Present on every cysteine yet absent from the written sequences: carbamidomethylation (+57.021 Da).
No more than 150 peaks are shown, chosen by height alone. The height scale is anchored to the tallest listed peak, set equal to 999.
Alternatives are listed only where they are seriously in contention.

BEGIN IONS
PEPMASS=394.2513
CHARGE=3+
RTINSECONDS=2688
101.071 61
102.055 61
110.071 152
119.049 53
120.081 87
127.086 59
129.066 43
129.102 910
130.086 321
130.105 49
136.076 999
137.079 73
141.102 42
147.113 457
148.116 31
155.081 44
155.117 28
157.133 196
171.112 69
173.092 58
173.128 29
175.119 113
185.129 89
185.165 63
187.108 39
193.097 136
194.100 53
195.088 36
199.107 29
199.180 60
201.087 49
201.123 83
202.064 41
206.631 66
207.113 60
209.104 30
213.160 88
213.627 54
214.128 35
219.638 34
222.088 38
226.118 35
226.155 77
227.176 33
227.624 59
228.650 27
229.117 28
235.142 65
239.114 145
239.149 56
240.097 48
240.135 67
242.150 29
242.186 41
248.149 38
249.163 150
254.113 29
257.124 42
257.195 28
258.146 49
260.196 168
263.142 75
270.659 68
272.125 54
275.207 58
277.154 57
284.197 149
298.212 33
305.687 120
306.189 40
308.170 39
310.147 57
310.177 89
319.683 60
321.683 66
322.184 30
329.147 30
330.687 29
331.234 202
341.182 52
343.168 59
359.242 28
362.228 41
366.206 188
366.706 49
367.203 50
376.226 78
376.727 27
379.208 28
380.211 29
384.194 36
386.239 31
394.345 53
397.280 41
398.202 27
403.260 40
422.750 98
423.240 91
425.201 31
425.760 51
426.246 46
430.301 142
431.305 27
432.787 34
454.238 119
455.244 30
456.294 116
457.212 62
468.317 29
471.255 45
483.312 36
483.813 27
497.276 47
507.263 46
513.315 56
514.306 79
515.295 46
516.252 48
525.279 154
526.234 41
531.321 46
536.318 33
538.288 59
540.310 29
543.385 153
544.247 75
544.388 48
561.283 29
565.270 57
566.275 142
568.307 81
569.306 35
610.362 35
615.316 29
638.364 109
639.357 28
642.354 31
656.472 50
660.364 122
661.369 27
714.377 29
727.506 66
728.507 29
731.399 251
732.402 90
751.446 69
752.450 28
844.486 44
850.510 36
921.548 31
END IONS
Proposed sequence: SKTHAILVALK
P(correct): 0.99
Elemental formula: C54H97N15O14
Calculated mass: 1179.7339 Da
Precursor mass error: -1.6 ppm
Bond coverage: 9 of 10
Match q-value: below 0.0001
Protein: Proteasome subunit alpha type (DPMN_044911, A0A9D4HZ59)
Peaks accounted for:
110.071 → Imm-H
129.102 → y1-H2O+
130.086 → y1-NH3+
130.105 → y1-H2O+ iso1
147.113 → y1+
148.116 → y1+ iso1
199.107 → b2-NH3+
227.624 → b4++
242.186 → y2-H2O+
260.196 → y2+
263.142 → b5++
284.197 → internal LVA
298.212 → internal AIL
319.683 → b6++
331.234 → y3+
376.226 → b7++
376.727 → b7++ iso1
397.280 → internal AILV
425.760 → b8++
426.246 → a4+
430.301 → y4+
431.305 → y4+ iso1
432.787 → y8++
454.238 → b4+
455.244 → b4+ iso1
483.312 → y9++
483.813 → y9++ iso1
507.263 → b5-H2O+
525.279 → b5+
543.385 → y5+
544.388 → y5+ iso1
610.362 → a6+
638.364 → b6+
656.472 → y6+
727.506 → y7+
728.507 → y7+ iso1
751.446 → b7+
752.450 → b7+ iso1
850.510 → b8+
921.548 → b9+
Likely co-fragmented peptide: PKDVGAYLAEQQKK [z=4] - b2+ 226.155, y2+ 275.207, b3+ 341.182, y4+ 531.321, b6+ 568.307, y5+ 660.364, y6+ 731.399, y7+ 844.486

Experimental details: Origin (species): Dreissena rostriformis bugensis. Proteins were cut into peptides with trypsin. Instrument for these spectra: Q Exactive HF-X.